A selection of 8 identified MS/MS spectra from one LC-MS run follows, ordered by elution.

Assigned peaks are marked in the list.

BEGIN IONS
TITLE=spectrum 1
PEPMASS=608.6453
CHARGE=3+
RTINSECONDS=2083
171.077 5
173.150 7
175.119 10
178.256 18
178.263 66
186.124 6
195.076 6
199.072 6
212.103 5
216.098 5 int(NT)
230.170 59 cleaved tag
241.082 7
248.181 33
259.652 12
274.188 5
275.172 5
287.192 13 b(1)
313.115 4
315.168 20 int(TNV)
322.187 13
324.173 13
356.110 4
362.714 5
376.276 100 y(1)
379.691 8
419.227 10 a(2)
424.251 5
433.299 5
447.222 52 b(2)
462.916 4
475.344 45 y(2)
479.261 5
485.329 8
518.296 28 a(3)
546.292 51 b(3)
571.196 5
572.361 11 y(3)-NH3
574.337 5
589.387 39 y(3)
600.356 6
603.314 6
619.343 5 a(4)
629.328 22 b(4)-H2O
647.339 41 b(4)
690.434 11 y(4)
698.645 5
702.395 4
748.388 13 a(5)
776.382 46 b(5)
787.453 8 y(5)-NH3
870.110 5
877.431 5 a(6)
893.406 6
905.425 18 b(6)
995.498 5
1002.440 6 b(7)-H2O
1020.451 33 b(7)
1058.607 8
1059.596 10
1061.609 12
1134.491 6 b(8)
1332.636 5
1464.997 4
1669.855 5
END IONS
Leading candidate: (+229.16)-GC(+57.02)VTEEDNTNVK(+229.16) (confident, 99%)
Modified residues: a TMT 6/10/11-plex tag on the N-terminus, carbamidomethylation on C2 and a TMT 6/10/11-plex tag on K12; Calculated mass: 1822.9137 Da; Matched intensity: 65%; Bond coverage: 11 of 11

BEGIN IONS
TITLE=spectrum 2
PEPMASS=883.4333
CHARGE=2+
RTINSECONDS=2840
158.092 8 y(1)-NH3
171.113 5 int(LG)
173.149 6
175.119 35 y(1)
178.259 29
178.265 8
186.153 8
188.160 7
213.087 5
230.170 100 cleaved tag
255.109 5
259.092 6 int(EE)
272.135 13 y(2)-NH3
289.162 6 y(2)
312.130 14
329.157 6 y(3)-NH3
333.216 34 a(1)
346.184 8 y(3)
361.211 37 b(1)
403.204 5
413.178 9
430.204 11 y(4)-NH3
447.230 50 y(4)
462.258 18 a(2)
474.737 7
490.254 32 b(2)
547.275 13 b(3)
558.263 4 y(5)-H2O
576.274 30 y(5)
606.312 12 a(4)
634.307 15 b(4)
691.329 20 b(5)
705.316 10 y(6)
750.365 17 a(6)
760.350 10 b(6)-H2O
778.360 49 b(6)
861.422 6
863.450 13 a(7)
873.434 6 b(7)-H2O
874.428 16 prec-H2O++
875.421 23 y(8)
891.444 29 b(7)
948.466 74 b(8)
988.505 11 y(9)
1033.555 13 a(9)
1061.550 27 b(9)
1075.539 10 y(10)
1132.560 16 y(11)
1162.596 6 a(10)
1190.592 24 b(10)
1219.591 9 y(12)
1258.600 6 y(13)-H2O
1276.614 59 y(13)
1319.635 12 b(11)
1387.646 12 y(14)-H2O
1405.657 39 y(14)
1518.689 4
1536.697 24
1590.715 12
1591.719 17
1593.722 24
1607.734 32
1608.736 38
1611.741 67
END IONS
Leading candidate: (+229.16)-MEGSGSLGLEETGNR (confident, 99%)
Modified residues: a TMT 6/10/11-plex tag on the N-terminus; Calculated mass: 1764.8515 Da; Matched intensity: 74%; Bond coverage: 14 of 14

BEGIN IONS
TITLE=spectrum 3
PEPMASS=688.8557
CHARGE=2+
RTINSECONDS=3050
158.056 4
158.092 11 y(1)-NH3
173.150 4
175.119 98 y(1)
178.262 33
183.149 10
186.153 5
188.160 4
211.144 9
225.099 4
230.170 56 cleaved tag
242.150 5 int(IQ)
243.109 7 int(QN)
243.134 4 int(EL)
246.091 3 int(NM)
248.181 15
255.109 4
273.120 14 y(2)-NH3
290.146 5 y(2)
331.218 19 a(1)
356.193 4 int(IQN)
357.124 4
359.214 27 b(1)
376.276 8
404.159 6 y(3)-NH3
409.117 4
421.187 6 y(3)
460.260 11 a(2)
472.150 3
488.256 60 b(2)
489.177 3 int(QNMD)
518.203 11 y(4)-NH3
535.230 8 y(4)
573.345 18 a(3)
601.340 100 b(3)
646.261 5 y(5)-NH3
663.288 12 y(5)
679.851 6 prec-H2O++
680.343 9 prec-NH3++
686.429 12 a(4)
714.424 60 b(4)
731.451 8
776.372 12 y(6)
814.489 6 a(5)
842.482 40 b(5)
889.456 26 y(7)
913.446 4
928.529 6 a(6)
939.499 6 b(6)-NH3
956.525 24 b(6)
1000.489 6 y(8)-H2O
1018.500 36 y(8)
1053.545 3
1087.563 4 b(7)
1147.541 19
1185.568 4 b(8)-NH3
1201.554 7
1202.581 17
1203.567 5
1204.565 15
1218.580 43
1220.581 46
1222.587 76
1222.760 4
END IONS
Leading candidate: (+229.16)-EELIQNMDR (confident, 99%)
Modified residues: a TMT 6/10/11-plex tag on the N-terminus; Calculated mass: 1375.6969 Da; Matched intensity: 68%; Bond coverage: 8 of 8

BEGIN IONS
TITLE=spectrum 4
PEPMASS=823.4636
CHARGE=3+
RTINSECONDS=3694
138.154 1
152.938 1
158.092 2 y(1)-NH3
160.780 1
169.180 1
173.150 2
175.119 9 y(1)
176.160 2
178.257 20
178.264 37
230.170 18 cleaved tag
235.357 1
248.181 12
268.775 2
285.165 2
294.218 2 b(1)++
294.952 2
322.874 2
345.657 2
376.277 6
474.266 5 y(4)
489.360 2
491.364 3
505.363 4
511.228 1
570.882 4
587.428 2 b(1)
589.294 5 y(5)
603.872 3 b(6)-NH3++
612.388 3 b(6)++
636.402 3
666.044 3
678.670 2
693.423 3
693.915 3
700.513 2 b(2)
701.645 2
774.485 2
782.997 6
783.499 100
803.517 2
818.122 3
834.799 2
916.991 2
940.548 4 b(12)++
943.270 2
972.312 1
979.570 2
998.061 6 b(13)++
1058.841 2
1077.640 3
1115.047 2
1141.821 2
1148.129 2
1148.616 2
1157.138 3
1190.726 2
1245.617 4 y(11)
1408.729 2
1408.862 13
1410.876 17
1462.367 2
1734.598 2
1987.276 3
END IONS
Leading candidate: (+229.16)-K(+229.16)LFGYRPLVTMDDAVER (fairly confident, 90%)
Modified residues: a TMT 6/10/11-plex tag on the N-terminus and a TMT 6/10/11-plex tag on K1; Calculated mass: 2467.3663 Da; Matched intensity: 18%; Bond coverage: 6 of 16

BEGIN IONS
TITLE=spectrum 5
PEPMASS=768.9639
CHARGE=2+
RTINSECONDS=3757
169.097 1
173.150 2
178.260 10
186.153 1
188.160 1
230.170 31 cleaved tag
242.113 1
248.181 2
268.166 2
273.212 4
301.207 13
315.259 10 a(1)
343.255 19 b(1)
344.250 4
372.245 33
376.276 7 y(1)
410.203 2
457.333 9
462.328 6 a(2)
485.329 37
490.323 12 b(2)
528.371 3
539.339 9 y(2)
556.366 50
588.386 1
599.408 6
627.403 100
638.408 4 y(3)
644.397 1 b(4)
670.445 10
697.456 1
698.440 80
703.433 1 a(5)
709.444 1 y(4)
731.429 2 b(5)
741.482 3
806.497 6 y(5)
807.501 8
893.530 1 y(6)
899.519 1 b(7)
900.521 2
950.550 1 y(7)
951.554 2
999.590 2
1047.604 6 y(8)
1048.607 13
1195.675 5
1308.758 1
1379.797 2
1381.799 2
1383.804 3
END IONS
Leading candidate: (+229.16)-LFPGSPAVYK(+229.16) (confident, 99%)
Modified residues: a TMT 6/10/11-plex tag on the N-terminus and a TMT 6/10/11-plex tag on K10; Calculated mass: 1535.9117 Da; Matched intensity: 22%; Bond coverage: 9 of 9

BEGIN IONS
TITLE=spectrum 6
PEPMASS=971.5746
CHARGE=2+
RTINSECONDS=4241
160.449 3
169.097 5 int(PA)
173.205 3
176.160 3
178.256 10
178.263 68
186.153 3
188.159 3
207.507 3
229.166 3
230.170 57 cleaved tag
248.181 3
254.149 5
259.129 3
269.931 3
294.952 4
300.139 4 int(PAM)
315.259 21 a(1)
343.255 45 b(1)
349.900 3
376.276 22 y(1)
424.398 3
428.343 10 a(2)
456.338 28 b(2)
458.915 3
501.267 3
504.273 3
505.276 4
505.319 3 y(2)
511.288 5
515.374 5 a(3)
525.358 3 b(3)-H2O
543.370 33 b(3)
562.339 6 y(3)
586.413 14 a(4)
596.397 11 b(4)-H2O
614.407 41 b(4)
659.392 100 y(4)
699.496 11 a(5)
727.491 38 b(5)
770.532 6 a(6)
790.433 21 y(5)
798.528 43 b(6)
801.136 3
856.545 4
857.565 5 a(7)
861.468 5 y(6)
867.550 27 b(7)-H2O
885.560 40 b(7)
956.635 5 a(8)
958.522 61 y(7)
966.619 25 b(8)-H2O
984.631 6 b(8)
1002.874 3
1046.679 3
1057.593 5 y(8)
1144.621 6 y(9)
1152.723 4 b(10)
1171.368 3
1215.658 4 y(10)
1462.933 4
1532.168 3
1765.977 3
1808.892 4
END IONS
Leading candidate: (+229.16)-LISALASVPAMPGEK(+229.16) (confident, 99%)
Modified residues: a TMT 6/10/11-plex tag on the N-terminus and a TMT 6/10/11-plex tag on K15; Calculated mass: 1941.1375 Da; Matched intensity: 81%; Bond coverage: 14 of 14

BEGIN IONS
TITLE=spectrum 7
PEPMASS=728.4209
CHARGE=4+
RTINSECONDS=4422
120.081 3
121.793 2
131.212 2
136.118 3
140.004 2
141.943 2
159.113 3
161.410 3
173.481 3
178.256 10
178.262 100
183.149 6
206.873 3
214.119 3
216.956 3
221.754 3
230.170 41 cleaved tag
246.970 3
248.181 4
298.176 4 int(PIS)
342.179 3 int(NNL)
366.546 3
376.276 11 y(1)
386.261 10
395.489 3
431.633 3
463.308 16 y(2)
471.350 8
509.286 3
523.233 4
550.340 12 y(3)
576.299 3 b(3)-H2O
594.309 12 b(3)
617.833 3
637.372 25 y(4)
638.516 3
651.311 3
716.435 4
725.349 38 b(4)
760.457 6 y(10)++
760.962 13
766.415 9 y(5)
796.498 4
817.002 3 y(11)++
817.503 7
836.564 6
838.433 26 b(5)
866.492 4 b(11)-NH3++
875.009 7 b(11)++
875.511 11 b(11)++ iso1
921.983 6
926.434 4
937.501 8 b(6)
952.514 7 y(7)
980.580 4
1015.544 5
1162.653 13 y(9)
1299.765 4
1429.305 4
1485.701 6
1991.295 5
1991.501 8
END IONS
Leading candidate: (+229.16)-NYSMIVNNLLK(+229.16)PISVESSSK(+229.16) (confident, 99%)
Modified residues: a TMT 6/10/11-plex tag on the N-terminus, a TMT 6/10/11-plex tag on K11 and a TMT 6/10/11-plex tag on K20; Calculated mass: 2909.6505 Da; Matched intensity: 48%; Bond coverage: 13 of 19

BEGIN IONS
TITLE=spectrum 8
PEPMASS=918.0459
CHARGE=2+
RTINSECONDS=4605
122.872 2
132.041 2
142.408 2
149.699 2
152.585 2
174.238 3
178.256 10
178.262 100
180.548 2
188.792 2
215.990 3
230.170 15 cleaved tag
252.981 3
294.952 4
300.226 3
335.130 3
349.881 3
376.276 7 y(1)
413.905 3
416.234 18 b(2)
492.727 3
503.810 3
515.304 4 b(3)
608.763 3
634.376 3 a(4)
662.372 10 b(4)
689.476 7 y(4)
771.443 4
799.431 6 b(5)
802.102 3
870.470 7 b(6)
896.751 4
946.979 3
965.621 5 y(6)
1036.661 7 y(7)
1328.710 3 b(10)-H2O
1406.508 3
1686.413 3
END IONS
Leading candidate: (+229.16)-ADVFHAYLSLLK(+229.16) (confident, 99%)
Modified residues: a TMT 6/10/11-plex tag on the N-terminus and a TMT 6/10/11-plex tag on K12; Calculated mass: 1834.0759 Da; Matched intensity: 34%; Bond coverage: 7 of 11

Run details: The biological material was derived from Cricetulus griseus. Experimental condition: tmt channels: CHO-K1-IgG cells, CHL-YN-IgG cells, lung tissue (triplicates); fraction: 23. Digestion enzyme: trypsin. Instrument: Orbitrap Fusion Lumos; fragmentation: HCD.